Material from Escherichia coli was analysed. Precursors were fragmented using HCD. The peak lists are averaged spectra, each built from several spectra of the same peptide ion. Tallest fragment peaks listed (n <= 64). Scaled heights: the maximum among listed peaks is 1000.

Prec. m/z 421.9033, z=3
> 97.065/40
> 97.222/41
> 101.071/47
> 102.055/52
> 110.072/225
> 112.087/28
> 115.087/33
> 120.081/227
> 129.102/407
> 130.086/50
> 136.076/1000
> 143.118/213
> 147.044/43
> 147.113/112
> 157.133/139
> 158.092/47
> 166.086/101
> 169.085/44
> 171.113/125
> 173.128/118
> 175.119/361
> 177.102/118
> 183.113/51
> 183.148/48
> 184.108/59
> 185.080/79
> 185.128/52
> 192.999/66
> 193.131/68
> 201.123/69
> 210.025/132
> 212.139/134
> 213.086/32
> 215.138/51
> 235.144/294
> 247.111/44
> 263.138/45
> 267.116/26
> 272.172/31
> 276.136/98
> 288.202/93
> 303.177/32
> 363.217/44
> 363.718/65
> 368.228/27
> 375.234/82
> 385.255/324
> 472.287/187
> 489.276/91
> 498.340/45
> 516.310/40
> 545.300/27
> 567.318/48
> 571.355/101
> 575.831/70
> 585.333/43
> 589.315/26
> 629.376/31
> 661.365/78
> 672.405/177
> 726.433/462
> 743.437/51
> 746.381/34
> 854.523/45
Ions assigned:
y1 175.12
y2 288.20
y3 385.26
y3++ 193.13
y4 498.34
y5 629.38
y6 726.43
y6++ 363.72
y7 854.52
b2 263.14
b9++ 545.30
y1-NH3 158.09
y3-NH3 368.23
a2 235.14
VM[Oxidation] internal 247.11
M[Oxidation]K internal 276.14
immonium R-NH3 112.09
immonium Y 136.08
Peptide call: YVM[Oxidation]KPMLPIR (confidence 99%)
Modified residues: oxidation on M3
Molecular formula: C58H98N14O13S2
Calculated monoisotopic mass: 1262.6879 Da
Matched intensity: 43%
Bond coverage: 8 of 9
Protein match: Chain length determinant protein (wzzB, P76372)
Protein positions: 280-289
Protein's organism: Escherichia coli
Residues the ladder does not order: Y1-V2